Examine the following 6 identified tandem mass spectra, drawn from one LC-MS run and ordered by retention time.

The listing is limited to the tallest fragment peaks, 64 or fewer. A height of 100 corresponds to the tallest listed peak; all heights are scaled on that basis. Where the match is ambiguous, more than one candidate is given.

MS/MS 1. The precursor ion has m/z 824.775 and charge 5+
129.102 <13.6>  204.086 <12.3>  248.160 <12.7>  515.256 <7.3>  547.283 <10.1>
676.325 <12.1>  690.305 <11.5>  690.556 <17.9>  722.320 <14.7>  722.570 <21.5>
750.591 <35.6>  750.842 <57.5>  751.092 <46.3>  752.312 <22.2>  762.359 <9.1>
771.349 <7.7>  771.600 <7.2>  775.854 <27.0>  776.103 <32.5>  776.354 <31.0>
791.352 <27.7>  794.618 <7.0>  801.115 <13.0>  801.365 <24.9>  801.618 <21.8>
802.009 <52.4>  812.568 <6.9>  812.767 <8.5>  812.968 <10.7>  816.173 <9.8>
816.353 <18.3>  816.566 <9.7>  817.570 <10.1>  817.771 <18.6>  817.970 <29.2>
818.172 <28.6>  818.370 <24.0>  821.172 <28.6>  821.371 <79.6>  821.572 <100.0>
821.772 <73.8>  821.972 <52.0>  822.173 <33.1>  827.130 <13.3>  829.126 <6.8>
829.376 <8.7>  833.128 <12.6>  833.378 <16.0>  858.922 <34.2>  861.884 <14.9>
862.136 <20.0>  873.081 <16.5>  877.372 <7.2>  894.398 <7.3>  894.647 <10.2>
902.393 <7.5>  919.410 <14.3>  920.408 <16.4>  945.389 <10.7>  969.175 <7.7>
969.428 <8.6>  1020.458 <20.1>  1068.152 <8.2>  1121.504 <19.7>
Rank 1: GSRVDGEDEEGKEDGREEGKEDPEKGALTTQDENGQTK - probable
PTMs: none
Elemental formula: C163H263N51O74
Calculated monoisotopic mass: 4118.8384 Da
Protein: A-kinase anchor protein 8-like (AKAP8L, Q9ULX6)
Location: 325-362
Measured neutral mass: 4118.839 Da
Peak annotations: {"y1-18": 129.102, "y2": 248.160, "b5": 515.256, "y5": 547.283, "y6": 676.325, "b14^2": 752.312, "y7": 791.352, "b22^3": 802.009, "b8": 816.353, "p-18^5": 821.172, "p-17^5": 821.371, "p-17^5+i": 821.572, "p-17^5+2i": 821.772, "p-17^5+3i": 821.972, "y16^2": 858.922, "y24^3": 873.081, "b24^3": 877.372, "y8": 919.410, "y8+i": 920.408, "b9": 945.389, "y9": 1020.458, "y10": 1121.504}

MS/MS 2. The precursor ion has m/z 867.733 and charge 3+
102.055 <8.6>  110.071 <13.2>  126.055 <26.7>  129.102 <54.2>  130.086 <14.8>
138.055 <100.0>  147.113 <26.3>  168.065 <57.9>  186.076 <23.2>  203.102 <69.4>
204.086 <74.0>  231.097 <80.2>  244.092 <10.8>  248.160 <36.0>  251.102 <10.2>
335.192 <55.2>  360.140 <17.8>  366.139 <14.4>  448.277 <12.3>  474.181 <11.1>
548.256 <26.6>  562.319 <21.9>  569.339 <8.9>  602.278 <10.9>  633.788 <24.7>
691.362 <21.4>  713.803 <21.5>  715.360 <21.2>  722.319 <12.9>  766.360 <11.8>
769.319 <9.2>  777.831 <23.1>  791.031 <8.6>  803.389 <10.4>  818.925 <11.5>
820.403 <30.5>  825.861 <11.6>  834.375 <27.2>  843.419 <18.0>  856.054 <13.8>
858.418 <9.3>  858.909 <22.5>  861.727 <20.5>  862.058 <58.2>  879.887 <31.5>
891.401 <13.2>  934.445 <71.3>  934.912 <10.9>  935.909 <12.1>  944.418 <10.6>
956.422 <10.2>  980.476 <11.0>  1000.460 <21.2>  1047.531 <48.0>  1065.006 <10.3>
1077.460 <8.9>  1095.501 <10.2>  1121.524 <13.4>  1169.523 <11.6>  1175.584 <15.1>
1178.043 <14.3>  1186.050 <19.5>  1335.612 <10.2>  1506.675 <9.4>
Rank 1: TEENKIQHN(deam)GNC(cam)QLNEENLSTK - confident
PTMs: deamidation on N9 and carbamidomethylation on C12
Elemental formula: C104H169N33O43S
Calculated monoisotopic mass: 2600.1773 Da
Protein: Splicing regulatory glutamine/lysine-rich protein 1 (SREK1, Q8WXA9)
Location: 483-504
Measured neutral mass: 2600.177 Da
Peak annotations: {"imm E": 102.055, "imm H": 110.071, "y1-18": 129.102, "y1-17": 130.086, "y1": 147.113, "a2": 203.102, "b2": 231.097, "internal EN": 244.092, "y2": 248.160, "y3": 335.192, "b3": 360.140, "y4": 448.277, "b4": 474.181, "b9^2": 548.256, "y5": 562.319, "b5": 602.278, "b11^2": 633.788, "y6": 691.362, "b12^2": 713.803, "b6": 715.360, "b13-17^2": 769.319, "b13^2": 777.831, "y20^3": 791.031, "y7": 820.403, "b14-17^2": 825.861, "b14^2": 834.375, "b7": 843.419, "p-18^3": 861.727, "p-17^3": 862.058, "y15^2": 879.887, "b15^2": 891.401, "y8": 934.445, "y16-18^2": 934.912, "b8": 980.476, "y17^2": 1000.460, "y9": 1047.531, "b18^2": 1077.460, "b9": 1095.501, "y19^2": 1121.524, "y10": 1175.584, "y20^2": 1186.050, "y11": 1335.612, "y13": 1506.675}

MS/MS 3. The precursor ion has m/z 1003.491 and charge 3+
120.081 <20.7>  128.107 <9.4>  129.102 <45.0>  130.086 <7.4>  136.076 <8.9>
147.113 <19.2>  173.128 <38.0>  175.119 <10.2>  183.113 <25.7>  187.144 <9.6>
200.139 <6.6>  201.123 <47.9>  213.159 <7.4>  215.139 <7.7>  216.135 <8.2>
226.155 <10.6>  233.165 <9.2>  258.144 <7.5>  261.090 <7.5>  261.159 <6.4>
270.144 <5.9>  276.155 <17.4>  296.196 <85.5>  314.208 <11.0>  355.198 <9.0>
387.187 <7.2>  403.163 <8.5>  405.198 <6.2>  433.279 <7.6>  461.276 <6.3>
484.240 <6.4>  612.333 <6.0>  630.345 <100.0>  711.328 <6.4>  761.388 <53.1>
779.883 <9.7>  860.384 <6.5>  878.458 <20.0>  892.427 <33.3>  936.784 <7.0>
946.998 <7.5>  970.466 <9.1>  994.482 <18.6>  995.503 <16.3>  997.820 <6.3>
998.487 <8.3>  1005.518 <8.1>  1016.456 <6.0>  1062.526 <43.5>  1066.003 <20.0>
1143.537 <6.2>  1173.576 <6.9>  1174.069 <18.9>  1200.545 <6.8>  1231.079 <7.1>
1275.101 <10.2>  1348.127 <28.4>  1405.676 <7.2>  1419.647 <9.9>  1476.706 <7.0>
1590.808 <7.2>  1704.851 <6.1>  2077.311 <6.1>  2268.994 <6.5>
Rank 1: VTLFSDSKPLGSEDIDNQGLMMPKEEK - confident
PTMs: none
Elemental formula: C129H210N32O46S2
Calculated monoisotopic mass: 3007.4518 Da
Protein: Ribosome biogenesis protein BMS1 homolog (BMS1, Q14692)
Location: 392-418
Measured neutral mass: 3007.451 Da
Peak annotations: {"imm F": 120.081, "y1-18": 129.102, "y1-17": 130.086, "y1": 147.113, "a2": 173.128, "b2-18": 183.113, "internal TL-28": 187.144, "b2": 201.123, "internal TL": 215.139, "internal SK": 216.135, "internal KP": 226.155, "internal LF-28": 233.165, "y2-18": 258.144, "internal LF": 261.159, "y2": 276.155, "b3-18": 296.196, "b3": 314.208, "internal PKE": 355.198, "y3-18": 387.187, "y3": 405.198, "a4": 433.279, "b4": 461.276, "internal PKEE": 484.240, "y5-18": 612.333, "y5": 630.345, "y6": 761.388, "b8": 878.458, "y7": 892.427, "y25^3": 936.784, "y26^3": 970.466, "p-17^3": 997.820, "y8": 1005.518, "y9": 1062.526, "y19^2": 1066.003, "y21^2": 1173.576, "y21^2+i": 1174.069, "y22^2": 1231.079, "y24^2": 1348.127, "y12": 1419.647, "b14": 1476.706, "b16": 1704.851}

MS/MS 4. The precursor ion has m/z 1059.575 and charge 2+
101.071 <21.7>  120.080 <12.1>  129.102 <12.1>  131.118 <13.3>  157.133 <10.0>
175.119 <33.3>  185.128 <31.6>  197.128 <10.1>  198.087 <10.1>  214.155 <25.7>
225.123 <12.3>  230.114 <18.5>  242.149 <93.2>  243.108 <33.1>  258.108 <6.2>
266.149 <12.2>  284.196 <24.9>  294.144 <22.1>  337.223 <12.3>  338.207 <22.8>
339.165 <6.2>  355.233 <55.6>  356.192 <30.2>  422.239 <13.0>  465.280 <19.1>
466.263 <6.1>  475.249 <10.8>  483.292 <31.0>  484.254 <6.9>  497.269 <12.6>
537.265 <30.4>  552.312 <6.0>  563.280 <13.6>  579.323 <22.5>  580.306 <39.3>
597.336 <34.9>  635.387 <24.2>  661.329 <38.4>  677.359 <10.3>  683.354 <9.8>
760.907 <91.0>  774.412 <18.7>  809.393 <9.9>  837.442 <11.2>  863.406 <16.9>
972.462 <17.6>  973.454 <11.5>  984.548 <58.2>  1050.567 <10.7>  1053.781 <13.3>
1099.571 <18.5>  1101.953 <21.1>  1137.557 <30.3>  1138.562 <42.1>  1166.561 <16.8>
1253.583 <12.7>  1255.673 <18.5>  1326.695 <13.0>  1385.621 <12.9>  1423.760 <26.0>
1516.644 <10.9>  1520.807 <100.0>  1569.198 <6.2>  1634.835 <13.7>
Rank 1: QLLQNPPAGVDPIIWEQAK at M+1 - probable
PTMs: none
Elemental formula: C97H153N25O28
Calculated monoisotopic mass: 2116.1317 Da
Protein: Nucleoporin p54 (NUP54, Q7Z3B4)
Location: 295-313
Measured neutral mass: 2117.135 Da (M+1 peak)
Peak annotations: {"a1": 101.071, "y1-18": 129.102, "a2": 214.155, "b2-17": 225.123, "internal EQ-28": 230.114, "b2": 242.149, "internal QN": 243.108, "internal EQ": 258.108, "internal PPA": 266.149, "b3-18": 337.223, "b3-17": 338.207, "b3": 355.233, "internal LQN": 356.192, "internal PPAGV": 422.239, "b4-18": 465.280, "b4-17": 466.263, "y4": 475.249, "b4": 483.292, "internal PPAGVD": 537.265, "b5-18": 579.323, "b5-17": 580.306, "b5": 597.336, "y5": 661.329, "b6-17": 677.359, "y14^2": 760.907, "y6": 774.412, "y8": 984.548, "y9": 1099.571, "y11": 1255.673, "y12": 1326.695, "y13": 1423.760, "y14": 1520.807, "y15": 1634.835}

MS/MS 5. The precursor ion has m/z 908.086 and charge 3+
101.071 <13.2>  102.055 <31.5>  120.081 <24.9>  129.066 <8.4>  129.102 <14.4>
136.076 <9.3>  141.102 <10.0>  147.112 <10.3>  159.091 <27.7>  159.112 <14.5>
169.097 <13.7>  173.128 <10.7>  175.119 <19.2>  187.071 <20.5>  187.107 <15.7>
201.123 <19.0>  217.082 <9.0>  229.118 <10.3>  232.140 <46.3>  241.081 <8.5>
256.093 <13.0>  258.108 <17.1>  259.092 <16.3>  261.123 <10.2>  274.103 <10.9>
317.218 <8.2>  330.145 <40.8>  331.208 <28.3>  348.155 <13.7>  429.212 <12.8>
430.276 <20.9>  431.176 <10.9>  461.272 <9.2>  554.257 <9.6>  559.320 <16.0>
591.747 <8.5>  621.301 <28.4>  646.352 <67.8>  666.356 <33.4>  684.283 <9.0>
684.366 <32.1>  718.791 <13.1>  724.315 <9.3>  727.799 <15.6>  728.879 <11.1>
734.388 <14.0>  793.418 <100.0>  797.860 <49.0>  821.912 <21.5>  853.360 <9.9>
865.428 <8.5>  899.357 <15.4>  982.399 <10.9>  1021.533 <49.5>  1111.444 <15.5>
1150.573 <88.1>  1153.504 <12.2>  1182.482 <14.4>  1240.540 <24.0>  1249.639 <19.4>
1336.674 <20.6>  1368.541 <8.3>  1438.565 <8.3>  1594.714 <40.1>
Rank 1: QPEKEEEEEAGESVEDIFSEVVGR at M+1 - probable
PTMs: none
Elemental formula: C114H177N29O48
Calculated monoisotopic mass: 2720.2301 Da
Protein: ATP-dependent RNA helicase DDX54 (DDX54, Q8TDD1)
Location: 632-655
Measured neutral mass: 2721.236 Da (M+1 peak)
Peak annotations: {"a1": 101.071, "imm E": 102.055, "imm F": 120.081, "internal AG": 129.066, "internal SV-28": 159.112, "internal SV-18": 169.097, "y1": 175.119, "internal GE": 187.071, "internal SV": 187.107, "internal VE-28": 201.123, "internal ES": 217.082, "internal VE": 229.118, "y2": 232.140, "internal EE-18": 241.081, "internal GES-18": 256.093, "internal EAG": 258.108, "internal EE": 259.092, "internal GES": 274.103, "y3": 331.208, "y4": 430.276, "internal SVED": 431.176, "y5": 559.320, "b10-17^2": 591.747, "y6": 646.352, "b12-18^2": 684.283, "b6-17": 724.315, "b13-18^2": 727.799, "y7": 793.418, "b7-17": 853.360, "b8-17": 982.399, "y9": 1021.533, "b9-17": 1111.444, "y10": 1150.573, "b10-17": 1182.482, "y11": 1249.639, "y12": 1336.674, "b12-17": 1368.541}

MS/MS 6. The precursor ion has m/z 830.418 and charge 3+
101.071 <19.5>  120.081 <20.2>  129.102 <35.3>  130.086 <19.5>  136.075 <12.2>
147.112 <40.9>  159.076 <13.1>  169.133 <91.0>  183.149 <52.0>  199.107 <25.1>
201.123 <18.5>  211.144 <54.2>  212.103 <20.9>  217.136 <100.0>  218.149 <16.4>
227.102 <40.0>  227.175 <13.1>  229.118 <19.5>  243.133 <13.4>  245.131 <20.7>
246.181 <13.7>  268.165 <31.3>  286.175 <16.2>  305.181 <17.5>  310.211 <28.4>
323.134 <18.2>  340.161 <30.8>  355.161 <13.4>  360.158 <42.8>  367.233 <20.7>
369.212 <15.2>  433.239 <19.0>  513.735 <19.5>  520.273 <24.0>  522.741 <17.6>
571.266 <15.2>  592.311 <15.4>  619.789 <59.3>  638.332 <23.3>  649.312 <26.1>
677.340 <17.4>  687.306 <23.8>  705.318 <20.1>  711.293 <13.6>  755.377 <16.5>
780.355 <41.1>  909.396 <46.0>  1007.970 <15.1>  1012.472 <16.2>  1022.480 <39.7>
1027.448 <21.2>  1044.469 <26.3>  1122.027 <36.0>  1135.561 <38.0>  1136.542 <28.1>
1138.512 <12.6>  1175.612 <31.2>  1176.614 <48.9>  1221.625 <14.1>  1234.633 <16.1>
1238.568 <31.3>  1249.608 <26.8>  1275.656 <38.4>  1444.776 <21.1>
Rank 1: QFIDSNPNQPLVILEMESGASAK at M+1 - probable
PTMs: none
Elemental formula: C108H174N28O37S
Calculated monoisotopic mass: 2487.2315 Da
Protein: Alanine--tRNA ligase, cytoplasmic (AARS1, P49588)
Location: 847-869
Measured neutral mass: 2488.232 Da (M+1 peak)
Peak annotations: {"a1": 101.071, "imm F": 120.081, "y1-18": 129.102, "y1-17": 130.086, "y1": 147.112, "y2-17": 201.123, "y2": 218.149, "y3": 305.181, "internal PLV": 310.211, "internal PNQ": 340.161, "y5": 433.239, "y6": 520.273, "y7": 649.312, "b6-18": 687.306, "b6": 705.318, "y8": 780.355, "y9": 909.396, "y10": 1022.480, "b9-17": 1027.448, "b9": 1044.469, "y11": 1135.561, "y12": 1234.633, "y14": 1444.776}

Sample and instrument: The sample analysed here came from Homo sapiens. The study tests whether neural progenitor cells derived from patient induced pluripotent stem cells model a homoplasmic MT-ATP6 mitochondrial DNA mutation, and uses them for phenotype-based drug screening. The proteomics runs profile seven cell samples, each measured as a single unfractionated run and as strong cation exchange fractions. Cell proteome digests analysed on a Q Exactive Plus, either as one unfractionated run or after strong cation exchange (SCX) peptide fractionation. Sample conditions: method: strong cation exchange fractionation; extract: strong cation exchange peptide fraction; fraction: SCX fraction 4. Proteins were subjected to digestion with trypsin. Fragmentation method: HCD.